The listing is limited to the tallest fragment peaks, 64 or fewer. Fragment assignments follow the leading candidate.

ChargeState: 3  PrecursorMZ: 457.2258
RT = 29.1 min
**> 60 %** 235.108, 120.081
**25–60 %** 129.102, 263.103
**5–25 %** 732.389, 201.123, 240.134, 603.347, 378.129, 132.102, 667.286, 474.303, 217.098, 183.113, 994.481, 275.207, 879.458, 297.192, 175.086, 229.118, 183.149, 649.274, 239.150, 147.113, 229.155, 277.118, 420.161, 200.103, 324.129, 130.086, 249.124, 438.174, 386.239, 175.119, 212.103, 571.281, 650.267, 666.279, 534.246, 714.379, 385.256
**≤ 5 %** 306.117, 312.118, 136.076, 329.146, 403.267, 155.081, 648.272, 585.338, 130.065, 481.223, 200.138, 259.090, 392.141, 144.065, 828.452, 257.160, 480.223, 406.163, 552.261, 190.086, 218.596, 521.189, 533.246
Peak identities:
147.11: y1
275.21: y2
403.27: y3
474.30: y4
603.35: y5
732.39: y6
879.46: y7
994.48: y8
571.28: y9 2+
229.12: b2
129.10: y1-H2O
130.09: y1-NH3
385.26: y3-H2O
386.24: y3-NH3
585.34: y5-H2O
714.38: y6-H2O
201.12: a2
329.15: internal-EAQ
378.13: internal-DFD
406.16: internal-FEE
521.19: internal-DFEE
120.08: immonium F
Ranking:
#1 IDFDFEEAQKK - near certain, 99%
Mods: none
Theoretical neutral mass: 1368.6561 Da
Matched intensity: 42%
Cleavages seen: 9 of 10
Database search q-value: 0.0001
Protein match: Eukaryotic translation initiation factor 3 subunit E (INT6, A0A177DY09)
Observed mass: 1368.656 Da

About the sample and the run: Experimental condition: organism: Alternaria alternata; material: resting conidia. The protease here was trypsin. The data come from Q Exactive.